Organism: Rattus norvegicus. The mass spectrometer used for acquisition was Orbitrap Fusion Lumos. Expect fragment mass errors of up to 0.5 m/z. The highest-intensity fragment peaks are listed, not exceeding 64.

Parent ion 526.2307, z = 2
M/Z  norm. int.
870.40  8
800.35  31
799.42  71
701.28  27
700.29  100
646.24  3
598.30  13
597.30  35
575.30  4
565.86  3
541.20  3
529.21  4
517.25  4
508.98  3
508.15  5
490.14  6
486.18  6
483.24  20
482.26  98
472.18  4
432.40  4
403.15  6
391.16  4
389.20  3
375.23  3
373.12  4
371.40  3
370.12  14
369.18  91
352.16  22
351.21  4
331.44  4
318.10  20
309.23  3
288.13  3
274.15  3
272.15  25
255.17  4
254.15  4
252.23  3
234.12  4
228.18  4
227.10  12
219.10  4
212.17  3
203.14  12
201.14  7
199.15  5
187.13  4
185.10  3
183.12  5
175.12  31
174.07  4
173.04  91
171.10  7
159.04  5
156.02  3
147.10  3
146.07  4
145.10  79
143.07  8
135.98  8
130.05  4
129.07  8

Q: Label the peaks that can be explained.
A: y1 (175.12), y2 (272.15), y3 (369.18), y4 (482.26), y5 (597.30), y6 (700.29), y7 (799.42), y8 (870.40), y2-NH3 (255.17), y3-H2O (351.21), b5-H3PO4 (472.18), b3 or y3-NH3 (352.16), prec-H2O++ (517.25), y3 isotope (370.12), y4 isotope (483.24), y5 isotope (598.30), y6 isotope (701.28), y7 isotope (800.35)

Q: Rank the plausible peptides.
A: T[Phospho]AVCDIPPR, probable